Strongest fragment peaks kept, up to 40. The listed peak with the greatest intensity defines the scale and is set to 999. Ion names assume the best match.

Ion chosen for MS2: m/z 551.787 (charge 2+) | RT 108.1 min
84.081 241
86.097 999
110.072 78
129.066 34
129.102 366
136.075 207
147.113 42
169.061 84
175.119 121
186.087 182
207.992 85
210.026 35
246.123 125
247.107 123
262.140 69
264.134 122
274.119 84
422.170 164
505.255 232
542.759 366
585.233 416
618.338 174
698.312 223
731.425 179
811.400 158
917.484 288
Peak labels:
y1 175.12
y4 505.26
y5 618.34
y6 731.43
y8 917.48
b2 186.09
b2-NH3 169.06
L/I immonium 86.10
Sequences that fit:
1) GQGELLAQMR, confident, 99%
Mods: none; Molecular formula: C45H79N15O15S; Monoisotopic mass: 1101.5601 Da; Intensity explained: 43%; Cleavages seen: 5 of 9; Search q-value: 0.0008; Protein: Phosphoenolpyruvate carboxylase (ppc, Q88MR4); Measured neutral mass: 1101.559 Da; Residues whose order the peaks leave open: G1-Q2, G3-E4, A7-M9
Probably co-isolated: QYLLYC[+57.0215]DK (2+, m/z 551.77): y1 147.11, y2 262.14, y3 422.17, y4 585.23, y5 698.31, y6 811.40

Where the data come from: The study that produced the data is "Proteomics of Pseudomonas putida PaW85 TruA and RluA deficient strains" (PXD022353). This one is from Pseudomonas putida KT2440. Conditions of this sample: strain: PaW85 (KT2440 isogenic); material: whole cells; genotype: truA deletion; medium: M9 glucose + casamino acids; time: mid-log phase. The protease used was trypsin. Mass spectrometer used: LTQ Orbitrap XL.